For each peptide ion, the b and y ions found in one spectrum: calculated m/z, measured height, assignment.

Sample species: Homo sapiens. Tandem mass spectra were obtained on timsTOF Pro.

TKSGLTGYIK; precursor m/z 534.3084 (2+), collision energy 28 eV
[
1) 230.150 | 999 (b2)
2) 374.203 | 922 (b4)
3) 487.287 | 632 (b5)
4) 581.329 | 837 (y5)
5) 751.435 | 709 (y7)
6) 808.420 | 726 (b8)
7) 838.467 | 897 (y8)
8) 921.504 | 948 (b9)
]

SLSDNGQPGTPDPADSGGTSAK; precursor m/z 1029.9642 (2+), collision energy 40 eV
[
1) 517.225 | 777 (b5)
2) 574.247 | 626 (b6)
3) 607.305 | 969 (y7)
4) 702.305 | 504 (b7)
5) 799.358 | 111 (b8)
6) 890.421 | 182 (y10)
7) 957.427 | 999 (b10)
8) 1102.501 | 394 (y12)
9) 1169.507 | 272 (b12)
10) 1357.623 | 717 (y15)
]

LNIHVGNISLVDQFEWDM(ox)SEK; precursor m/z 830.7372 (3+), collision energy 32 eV
[
1) 474.767 | 745 (b9^2+)
2) 478.277 | 490 (b4)
3) 510.223 | 61 (y4)
4) 531.309 | 690 (b10^2+)
5) 544.224 | 684 (y8^2+)
6) 577.346 | 902 (b5)
7) 580.843 | 999 (b11^2+)
8) 608.253 | 418 (y9^2+)
9) 625.250 | 557 (y5)
10) 634.367 | 345 (b6)
11) 638.356 | 303 (b12^2+)
12) 665.766 | 720 (y10^2+)
13) 702.386 | 448 (b13^2+)
14) 715.301 | 690 (y11^2+)
15) 748.410 | 472 (b7)
16) 775.920 | 823 (b14^2+)
17) 811.329 | 599 (y6)
18) 861.494 | 109 (b8)
19) 940.372 | 690 (y7)
20) 948.526 | 357 (b9)
21) 1061.610 | 224 (b10)
22) 1064.512 | 466 (b18^2+)
23) 1087.440 | 539 (y8)
24) 1160.679 | 369 (b11)
25) 1215.499 | 242 (y9)
26) 1330.526 | 327 (y10)
27) 1403.764 | 303 (b13)
28) 1429.594 | 54 (y11)
]

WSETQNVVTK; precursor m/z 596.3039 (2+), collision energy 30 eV
[
1) 248.160 | 351 (y2)
2) 274.119 | 999 (b2)
3) 347.229 | 392 (y3)
4) 403.161 | 285 (b3)
5) 560.340 | 330 (y5)
6) 632.267 | 487 (b5)
7) 688.399 | 491 (y6)
8) 746.310 | 41 (b6)
9) 789.446 | 405 (y7)
10) 845.379 | 198 (b7)
11) 918.489 | 565 (y8)
12) 1005.521 | 454 (y9)
13) 1045.495 | 355 (b9)
]

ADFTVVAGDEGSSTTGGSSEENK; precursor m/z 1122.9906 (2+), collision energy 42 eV
[
1) 261.156 | 74 (y2)
2) 390.198 | 999 (y3)
3) 534.256 | 622 (b5)
4) 704.361 | 720 (b7)
5) 807.348 | 917 (y8)
6) 908.396 | 581 (y9)
7) 1009.443 | 565 (y10)
8) 1062.474 | 319 (b11)
9) 1096.475 | 147 (y11)
10) 1183.507 | 385 (y12)
11) 1369.571 | 328 (y14)
12) 1541.620 | 82 (y16)
]

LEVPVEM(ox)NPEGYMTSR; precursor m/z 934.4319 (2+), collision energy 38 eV
[
1) 243.134 | 925 (b2)
2) 439.255 | 999 (b4)
3) 494.239 | 419 (y4)
4) 538.324 | 551 (b5)
5) 657.302 | 419 (y5)
6) 714.324 | 235 (y6)
7) 814.401 | 720 (b7)
8) 928.444 | 492 (b8)
9) 940.419 | 514 (y8)
]

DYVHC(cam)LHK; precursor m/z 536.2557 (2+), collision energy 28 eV
[
1) 378.166 | 999 (b3)
2) 515.225 | 448 (b4)
3) 557.286 | 792 (y4)
4) 675.255 | 86 (b5)
5) 694.345 | 560 (y5)
6) 793.414 | 939 (y6)
7) 925.398 | 732 (b7)
]

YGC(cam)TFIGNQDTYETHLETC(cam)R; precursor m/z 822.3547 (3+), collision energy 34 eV
[
1) 381.123 | 999 (b3)
2) 565.240 | 990 (y4)
3) 629.239 | 812 (b5)
4) 712.809 | 654 (y11^2+)
5) 862.371 | 943 (y14^2+)
6) 1122.986 | 616 (y18^2+)
]

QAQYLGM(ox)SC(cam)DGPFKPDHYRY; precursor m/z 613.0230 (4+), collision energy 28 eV
[
1) 425.696 | 589 (y6^2+)
2) 491.225 | 484 (b4)
3) 501.246 | 415 (y3)
4) 604.309 | 315 (b5)
5) 611.804 | 458 (y9^2+)
6) 638.305 | 831 (y4)
7) 640.315 | 452 (y10^2+)
8) 661.330 | 195 (b6)
9) 697.828 | 999 (y11^2+)
10) 753.331 | 289 (y5)
11) 777.843 | 636 (y12^2+)
12) 808.366 | 289 (b7)
13) 821.359 | 531 (y13^2+)
14) 850.384 | 647 (y6)
15) 895.398 | 552 (b8)
16) 923.388 | 289 (y15^2+)
17) 979.930 | 678 (y16^2+)
]

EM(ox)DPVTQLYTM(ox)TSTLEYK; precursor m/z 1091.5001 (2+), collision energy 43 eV
[
1) 489.165 | 810 (b4)
2) 588.233 | 999 (b5)
3) 740.383 | 522 (y6)
4) 817.340 | 932 (b7)
5) 930.424 | 666 (b8)
6) 1093.487 | 877 (b9)
]

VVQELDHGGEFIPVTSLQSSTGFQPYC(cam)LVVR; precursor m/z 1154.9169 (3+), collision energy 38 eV
[
1) 373.256 | 241 (y3)
2) 486.340 | 578 (y4)
3) 646.370 | 523 (y5)
4) 670.345 | 999 (y11^2+)
5) 711.357 | 674 (b13^2+)
6) 713.861 | 493 (y12^2+)
7) 811.415 | 283 (b15^2+)
8) 906.487 | 463 (y7)
9) 971.988 | 421 (y17^2+)
10) 975.502 | 668 (b18^2+)
11) 1019.018 | 451 (b19^2+)
12) 1034.545 | 512 (y8)
13) 1070.049 | 530 (y19^2+)
14) 1181.614 | 343 (y9)
15) 1215.103 | 187 (b23^2+)
16) 1324.653 | 114 (b12)
]